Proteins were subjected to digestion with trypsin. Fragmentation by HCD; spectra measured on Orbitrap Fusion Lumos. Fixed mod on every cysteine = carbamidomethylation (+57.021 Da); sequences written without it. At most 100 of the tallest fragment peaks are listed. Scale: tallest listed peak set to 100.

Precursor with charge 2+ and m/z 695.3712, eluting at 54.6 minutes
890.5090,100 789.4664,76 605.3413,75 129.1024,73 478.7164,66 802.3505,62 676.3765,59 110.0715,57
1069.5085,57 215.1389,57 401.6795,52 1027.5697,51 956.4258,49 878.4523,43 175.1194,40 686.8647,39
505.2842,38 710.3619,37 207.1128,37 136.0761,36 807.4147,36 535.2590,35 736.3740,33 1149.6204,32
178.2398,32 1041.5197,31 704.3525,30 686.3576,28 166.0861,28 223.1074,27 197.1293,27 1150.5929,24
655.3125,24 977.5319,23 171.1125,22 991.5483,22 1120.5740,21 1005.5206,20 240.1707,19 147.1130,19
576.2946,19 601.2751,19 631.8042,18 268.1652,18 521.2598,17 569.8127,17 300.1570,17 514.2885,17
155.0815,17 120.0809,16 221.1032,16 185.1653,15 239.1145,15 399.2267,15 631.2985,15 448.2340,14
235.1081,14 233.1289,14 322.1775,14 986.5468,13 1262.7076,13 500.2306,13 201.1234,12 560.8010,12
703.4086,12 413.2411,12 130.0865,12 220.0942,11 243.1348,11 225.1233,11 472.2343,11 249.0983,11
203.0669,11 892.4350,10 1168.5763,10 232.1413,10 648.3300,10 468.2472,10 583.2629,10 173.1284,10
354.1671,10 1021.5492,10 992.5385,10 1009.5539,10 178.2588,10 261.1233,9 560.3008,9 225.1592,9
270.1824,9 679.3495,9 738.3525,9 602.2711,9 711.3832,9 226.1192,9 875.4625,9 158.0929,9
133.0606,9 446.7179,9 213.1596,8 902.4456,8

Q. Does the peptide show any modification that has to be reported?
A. No, none to report.

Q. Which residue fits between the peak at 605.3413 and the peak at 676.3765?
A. The gap equals 71.0352 and corresponds to alanine (A), which has a residue mass of 71.0371.

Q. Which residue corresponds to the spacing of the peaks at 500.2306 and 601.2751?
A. The residue matching the gap of 101.0445 is threonine (T), residue mass 101.0477.

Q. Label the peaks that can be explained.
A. 110.0715 imm H; 120.0809 imm F; 136.0761 imm Y; 158.0929 y1-17; 175.1194 y1; 207.1128 a2; 232.1413 y2; 235.1081 b2; 472.2343 a4; 500.2306 b4; 505.2842 y9-18^2+; 514.2885 y9^2+; 569.8127 y10-17^2+; 583.2629 b5-18; 601.2751 b5; 605.3413 y5; 676.3765 y6; 686.3576 prec-18^2+; 686.8647 prec-17^2+; 789.4664 y7; 890.5090 y8; 1009.5539 y9-18; 1027.5697 y9

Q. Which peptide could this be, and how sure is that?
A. SFQHTLAPYLGR (99%)

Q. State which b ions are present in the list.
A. b2, b4 and b5.

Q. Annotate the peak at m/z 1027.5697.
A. At m/z 1027.5697: y9, corresponding to the last 9 residues (HTLAPYLGR), charge 1+.